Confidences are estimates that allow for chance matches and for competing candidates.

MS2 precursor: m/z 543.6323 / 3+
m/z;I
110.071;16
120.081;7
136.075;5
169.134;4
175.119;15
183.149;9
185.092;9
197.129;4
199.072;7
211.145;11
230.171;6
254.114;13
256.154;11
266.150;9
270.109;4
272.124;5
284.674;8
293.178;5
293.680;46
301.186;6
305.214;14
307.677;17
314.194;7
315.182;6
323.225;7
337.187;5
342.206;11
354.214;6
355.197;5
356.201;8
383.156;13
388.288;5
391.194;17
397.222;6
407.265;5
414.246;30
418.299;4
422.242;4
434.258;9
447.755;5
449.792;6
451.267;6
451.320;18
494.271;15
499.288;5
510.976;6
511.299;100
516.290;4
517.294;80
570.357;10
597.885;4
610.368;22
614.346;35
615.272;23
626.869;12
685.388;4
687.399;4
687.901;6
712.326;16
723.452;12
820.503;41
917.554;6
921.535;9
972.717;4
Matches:
- [TMTpro]-ET[Phospho]PPPLVPPAAR - 90%
Mods: a TMTpro tag on the N-terminus and phosphorylation on T2 | Chemical formula: C65[13C]7H119N16[15N]2O22P | Intensity explained: 60% | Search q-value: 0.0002 | Precursor neutral mass: 1627.875 Da | Order not fixed by the main ion series: P9-A11
Identified fragments: 169.134: internal-VP-CO | 175.119: y1 | 183.149: internal-PL-CO | 197.129: internal-VP | 211.145: internal-PL | 256.154: y5^2 | 266.150: internal-PPA | 305.214: whole tag | 337.187: internal-PPAA | 397.222: y4-NH3 | 407.265: internal-PPLV | 414.246: y4 | 434.258: b1 | 494.271: y5-NH3 | 510.976: parent-H3PO4^3 | 511.299: y5 | 517.294: b2-H3PO4 | 610.368: y6 | 614.346: b3-H3PO4 | 615.272: b2 | 712.326: b3 | 723.452: y7 | 820.503: y8 | 917.554: y9 | 921.535: b6-H3PO4

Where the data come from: The sample material stems from Homo sapiens. Sample details: strain: HEC-50B; material: cells; time: 12 days culture; extract: phosphopeptides (Fe-NTA enrichment); mixed conditions: wild type and MAPK14 knockout, 2D monolayer and 3D spheroid; fraction: 4. The enzyme used for digestion was trypsin. Mass spectrometer: Orbitrap Exploris 480. Fragmentation method: HCD.